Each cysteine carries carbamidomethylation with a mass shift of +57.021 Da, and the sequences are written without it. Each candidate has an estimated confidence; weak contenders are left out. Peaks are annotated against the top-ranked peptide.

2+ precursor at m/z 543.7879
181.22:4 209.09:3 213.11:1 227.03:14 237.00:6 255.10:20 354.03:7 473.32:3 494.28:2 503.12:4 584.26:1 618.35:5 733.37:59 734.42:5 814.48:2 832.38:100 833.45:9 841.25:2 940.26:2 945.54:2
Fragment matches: 503.12 y5, 618.35 y6, 733.37 y7, 832.38 y8, 945.54 y9, 473.32 y9^2+, 255.10 b2, 354.03 b3, 584.26 b5, 841.25 b8, 237.00 b2-H2O, 227.03 a2, 734.42 y7 13C, 833.45 y8 13C
Putative IDs:
1. (ac)-VLVDDEGAVK [possible, 60%]

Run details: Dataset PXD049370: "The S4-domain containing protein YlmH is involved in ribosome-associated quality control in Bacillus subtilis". This sample is of Bacillus subtilis subsp. subtilis str. 168 origin. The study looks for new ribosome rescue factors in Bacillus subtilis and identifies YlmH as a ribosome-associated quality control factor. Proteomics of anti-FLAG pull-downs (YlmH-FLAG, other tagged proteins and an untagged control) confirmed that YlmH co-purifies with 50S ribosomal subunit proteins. The digest was prepared with trypsin. Measured on Q Exactive Plus. Fragment tolerance: 0.5 m/z.